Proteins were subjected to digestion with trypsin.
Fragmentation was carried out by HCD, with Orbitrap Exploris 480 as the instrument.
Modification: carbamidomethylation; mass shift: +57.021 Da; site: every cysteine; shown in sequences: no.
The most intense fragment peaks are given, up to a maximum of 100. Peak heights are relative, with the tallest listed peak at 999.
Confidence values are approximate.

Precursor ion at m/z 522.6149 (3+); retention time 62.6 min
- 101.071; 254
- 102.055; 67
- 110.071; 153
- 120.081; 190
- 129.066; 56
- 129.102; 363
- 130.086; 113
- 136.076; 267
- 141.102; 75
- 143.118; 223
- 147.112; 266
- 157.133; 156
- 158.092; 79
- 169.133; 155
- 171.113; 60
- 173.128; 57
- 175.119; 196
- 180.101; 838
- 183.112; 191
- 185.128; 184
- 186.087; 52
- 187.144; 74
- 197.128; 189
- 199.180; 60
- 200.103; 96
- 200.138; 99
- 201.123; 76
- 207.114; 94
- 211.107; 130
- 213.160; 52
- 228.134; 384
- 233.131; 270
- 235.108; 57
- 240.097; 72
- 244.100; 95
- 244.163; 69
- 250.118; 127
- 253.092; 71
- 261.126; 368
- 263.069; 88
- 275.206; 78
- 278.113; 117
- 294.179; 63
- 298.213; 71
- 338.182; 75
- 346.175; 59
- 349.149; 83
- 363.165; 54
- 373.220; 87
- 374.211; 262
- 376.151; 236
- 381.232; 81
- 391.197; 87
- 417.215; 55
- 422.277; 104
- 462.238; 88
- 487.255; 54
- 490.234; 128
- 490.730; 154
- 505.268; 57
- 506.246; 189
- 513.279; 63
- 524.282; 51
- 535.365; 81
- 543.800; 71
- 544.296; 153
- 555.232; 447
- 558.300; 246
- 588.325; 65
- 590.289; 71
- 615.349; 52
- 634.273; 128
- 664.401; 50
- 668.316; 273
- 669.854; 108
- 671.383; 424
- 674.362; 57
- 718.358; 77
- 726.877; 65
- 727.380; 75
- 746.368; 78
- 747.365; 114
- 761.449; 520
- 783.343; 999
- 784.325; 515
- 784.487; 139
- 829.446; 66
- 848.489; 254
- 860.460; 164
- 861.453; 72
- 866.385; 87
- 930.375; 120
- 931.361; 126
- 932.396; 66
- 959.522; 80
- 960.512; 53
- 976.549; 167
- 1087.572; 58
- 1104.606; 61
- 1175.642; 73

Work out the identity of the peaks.
y1 +K at 147.112, y2 +K at 275.206, y3 +F at 422.277, y4 +L at 535.365, y5 +E at 664.401, y6 +P at 761.449, y6^2 at 381.232, y7 +S at 848.489, y8 +Q at 976.549, y9 +Q at 1104.606, y10 +A at 1175.642, y10^2 at 588.325, y11^2 +Y at 669.854, y12^2 +N at 726.877, b2 +LN at 228.134, b3 +Y at 391.197, b4 +A at 462.238, b5 +Q at 590.289, b6 +Q at 718.358, y1-18 at 129.102, y1-17 at 130.086, y8-17 at 959.522, y9-17 at 1087.572, y9-18^2 at 543.800, y9-17^2 at 544.296, b2-17 at 211.107, a2 at 200.138, int(NYA) at 349.149, int(YAQ) at 363.165, int(PELF) at 487.255, int(PELFK) at 615.349, Q immonium at 101.071, E immonium at 102.055, F immonium at 120.081, Y immonium at 136.076, y12^2 isotope at 727.380

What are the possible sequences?
- LNYAQQSPELFKK | 0.99
Probably mixed in: LM[+15.9949]DIGCYR, charge 2, m/z 522.24; its peaks: y1 at 175.119, b2 at 261.126, y2 at 338.182, b3 at 376.151, y4 at 555.232, y5 at 668.316, y6 at 783.343, y7 at 930.375